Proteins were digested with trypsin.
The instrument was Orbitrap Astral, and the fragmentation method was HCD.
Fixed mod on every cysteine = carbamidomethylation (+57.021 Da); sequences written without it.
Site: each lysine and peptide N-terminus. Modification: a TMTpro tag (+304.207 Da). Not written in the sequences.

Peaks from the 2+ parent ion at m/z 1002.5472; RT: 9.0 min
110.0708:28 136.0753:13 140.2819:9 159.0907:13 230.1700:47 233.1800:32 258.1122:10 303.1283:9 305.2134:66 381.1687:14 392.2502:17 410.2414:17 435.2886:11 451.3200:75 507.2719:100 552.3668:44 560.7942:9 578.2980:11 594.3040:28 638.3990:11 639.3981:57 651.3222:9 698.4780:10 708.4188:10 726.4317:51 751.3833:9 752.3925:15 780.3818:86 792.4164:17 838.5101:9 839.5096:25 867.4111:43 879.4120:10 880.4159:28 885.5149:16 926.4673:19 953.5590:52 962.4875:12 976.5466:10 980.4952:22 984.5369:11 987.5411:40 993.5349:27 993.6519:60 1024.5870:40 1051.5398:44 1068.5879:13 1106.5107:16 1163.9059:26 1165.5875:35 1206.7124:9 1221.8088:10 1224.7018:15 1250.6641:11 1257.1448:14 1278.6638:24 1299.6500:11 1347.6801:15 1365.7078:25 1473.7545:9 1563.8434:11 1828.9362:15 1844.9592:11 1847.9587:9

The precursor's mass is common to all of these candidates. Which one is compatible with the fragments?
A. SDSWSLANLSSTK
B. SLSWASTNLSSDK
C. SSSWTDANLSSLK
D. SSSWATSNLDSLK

A; SDSWSLANLSSTK. How many b and y ions does each candidate match? 18 for A, 3 for B, 3 for C and 3 for D.

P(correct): 0.99
Fragment matches:
451.32: y(1)
552.37: y(2)
639.40: y(3)
726.43: y(4)
839.51: y(5)
953.56: y(6)
1024.59: y(7)
1224.70: y(9)
392.25: b(1)
507.27: b(2)
594.30: b(3)
780.38: b(4)
867.41: b(5)
980.50: b(6)
1051.54: b(7)
1165.59: b(8)
1278.66: b(9)
1365.71: b(10)
708.42: y(4)-18
1206.71: y(9)-18
962.49: b(6)-18
1347.68: b(10)-18
752.39: a(4)
1250.66: a(9)
993.53: parent-18^2+
159.09: imm(W)
305.21: cleaved tag